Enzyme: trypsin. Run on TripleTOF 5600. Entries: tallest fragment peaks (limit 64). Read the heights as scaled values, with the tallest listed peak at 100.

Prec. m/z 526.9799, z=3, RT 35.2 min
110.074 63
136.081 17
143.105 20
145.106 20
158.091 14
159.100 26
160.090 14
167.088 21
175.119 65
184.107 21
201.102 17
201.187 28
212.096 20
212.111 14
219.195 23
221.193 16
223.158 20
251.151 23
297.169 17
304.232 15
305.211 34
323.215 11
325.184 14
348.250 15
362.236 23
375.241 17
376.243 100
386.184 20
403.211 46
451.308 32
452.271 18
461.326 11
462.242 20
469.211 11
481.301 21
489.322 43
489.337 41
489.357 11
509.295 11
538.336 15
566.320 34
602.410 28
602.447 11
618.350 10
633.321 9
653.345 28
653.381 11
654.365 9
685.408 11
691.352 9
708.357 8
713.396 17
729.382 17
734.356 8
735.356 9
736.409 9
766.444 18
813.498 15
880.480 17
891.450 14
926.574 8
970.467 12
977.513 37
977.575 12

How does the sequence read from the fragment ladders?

Neutral precursor mass: 1577.918 Da, from m/z 526.9799 at charge 3+.

y series, read from the C-terminus, starting from water plus a proton (19.018):
y1 175.119: +156.101 = R
y3 403.211: +228.092 = possibly D + L/I, or E + V, or M + P, or N + N
y5 653.345: +250.134 = possibly H + L/I
y6 766.444: +113.099 = L/I
y7 880.480: +114.036 = N
From the final y ion to the full peptide (MH+): 698.45 = a gap of unknown composition

b ions in order from the N-terminus, measured from a proton (1.007):
b1 376.243: +375.236 = A with the terminal +304.21
b2 489.337: +113.094 = L/I
b3 602.410: +113.073 = L/I
b5 813.498: +211.088 = possibly N + P

b 602.410 plus y 880.480 differs from the neutral mass plus two protons by 97.04 = P

What the steps support is [iTRAQ8plex]-ALLPNL(250.134 Da)(228.092 Da)R; they leave the rest open. I and L are not distinguished.

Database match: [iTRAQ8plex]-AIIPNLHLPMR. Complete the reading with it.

HL accounts for the 250.134 gap (calc. 250.143).
PM accounts for the 228.092 gap (calc. 228.093).
Whole peptide: calculated 1577.938 Da, measured 1577.918.

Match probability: 99%
Ion assignments: 110.07 Imm-H, 158.09 y1-NH3, 175.12 y1, 305.21 tag ion, 325.18 int(IPN), 348.25 a1, 376.24 b1, 386.18 y3-NH3, 403.21 y3, 462.24 int(PNLH), 489.34 b2, 602.41 b3, 653.35 y5, 766.44 y6, 813.50 b5, 880.48 y7